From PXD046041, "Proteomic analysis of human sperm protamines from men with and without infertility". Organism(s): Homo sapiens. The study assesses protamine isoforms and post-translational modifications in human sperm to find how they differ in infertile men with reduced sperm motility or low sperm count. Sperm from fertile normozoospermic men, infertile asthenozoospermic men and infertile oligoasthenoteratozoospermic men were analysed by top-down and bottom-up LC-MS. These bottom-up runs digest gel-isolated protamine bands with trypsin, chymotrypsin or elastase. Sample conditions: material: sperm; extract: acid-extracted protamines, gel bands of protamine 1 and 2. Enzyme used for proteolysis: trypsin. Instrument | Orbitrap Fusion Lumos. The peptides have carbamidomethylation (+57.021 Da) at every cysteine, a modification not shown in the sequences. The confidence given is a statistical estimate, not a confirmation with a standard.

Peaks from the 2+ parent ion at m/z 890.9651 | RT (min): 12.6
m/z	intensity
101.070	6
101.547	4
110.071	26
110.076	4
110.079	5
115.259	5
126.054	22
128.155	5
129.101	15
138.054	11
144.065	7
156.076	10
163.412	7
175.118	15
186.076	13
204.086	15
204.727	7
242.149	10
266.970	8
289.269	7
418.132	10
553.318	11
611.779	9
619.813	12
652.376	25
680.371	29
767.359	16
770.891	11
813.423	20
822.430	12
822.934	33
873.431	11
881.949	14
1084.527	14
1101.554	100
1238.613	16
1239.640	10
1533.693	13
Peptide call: LQTSLHPAHQDRLQH (0.85)
Mods: none | Elemental formula: C76H121N27O23 | Monoisotopic mass: 1779.9129 Da | Share of listed intensity explained: 52% | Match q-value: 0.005 | Taxon: Homo sapiens | Peptide ends: one end was not made by the enzyme | Stretches of unproven order: L1-Q2, T3-L5, P7-D11, R12-Q14
Fragment ions:
mz,ion
101.070,immonium Q
110.071,immonium H
156.076,y(1)
242.149,b(2)
553.318,y(4)
619.813,y(10)++
652.376,a(6)
680.371,b(6)
813.423,b(14)++
881.949,prec-H2O++
1084.527,y(9)-NH3
1101.554,y(9)
1238.613,y(10)